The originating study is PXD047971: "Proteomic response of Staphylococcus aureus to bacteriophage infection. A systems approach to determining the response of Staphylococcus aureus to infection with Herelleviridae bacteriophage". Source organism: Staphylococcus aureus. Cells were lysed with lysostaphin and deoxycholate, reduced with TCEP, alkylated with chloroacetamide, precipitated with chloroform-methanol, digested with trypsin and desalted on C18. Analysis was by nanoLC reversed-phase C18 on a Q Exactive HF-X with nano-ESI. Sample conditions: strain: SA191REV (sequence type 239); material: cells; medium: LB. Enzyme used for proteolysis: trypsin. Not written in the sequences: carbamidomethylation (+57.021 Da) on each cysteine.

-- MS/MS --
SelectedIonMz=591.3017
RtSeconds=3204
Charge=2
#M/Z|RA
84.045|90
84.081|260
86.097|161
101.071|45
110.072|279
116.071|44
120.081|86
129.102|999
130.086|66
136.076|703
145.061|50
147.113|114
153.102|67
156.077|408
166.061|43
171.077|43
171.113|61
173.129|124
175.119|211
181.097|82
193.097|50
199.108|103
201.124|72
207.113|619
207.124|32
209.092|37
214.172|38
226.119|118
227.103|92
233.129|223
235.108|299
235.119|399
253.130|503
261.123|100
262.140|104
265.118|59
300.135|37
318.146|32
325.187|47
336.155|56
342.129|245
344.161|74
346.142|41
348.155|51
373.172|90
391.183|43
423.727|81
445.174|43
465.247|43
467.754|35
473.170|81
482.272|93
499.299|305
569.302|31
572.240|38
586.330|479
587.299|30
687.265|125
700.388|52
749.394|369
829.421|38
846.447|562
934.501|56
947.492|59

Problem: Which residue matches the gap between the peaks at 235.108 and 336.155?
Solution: The separation is 101.047, consistent with threonine (T) at residue mass 101.048.

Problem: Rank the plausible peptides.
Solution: AYTPYSPQVR [99%]

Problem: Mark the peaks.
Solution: immonium Q-NH3 = 84.045; immonium Q = 101.071; immonium Y = 136.076; y1 = 175.119; a2 = 207.113; b2 = 235.108; b3-H2O = 318.146; internal-PQV = 325.187; b3 = 336.155; internal-PYS = 348.155; y7^2+ = 423.727; y8-H2O^2+ = 465.247; y4-NH3 = 482.272; y4 = 499.299; y5-NH3 = 569.302; y5 = 586.330; y6 = 749.394; y7-NH3 = 829.421; y7 = 846.447; y8 = 947.492

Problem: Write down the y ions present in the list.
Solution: y1, y4, y5, y6, y7 and y8.

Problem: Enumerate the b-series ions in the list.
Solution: b2 and b3.

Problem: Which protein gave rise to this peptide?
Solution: Acyl-CoA dehydrogenase (BN1321_50038, A0A0U1MXE0), residues 309 to 318; the same sequence is also encoded elsewhere (other genes: 24).

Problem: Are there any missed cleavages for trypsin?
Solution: Zero.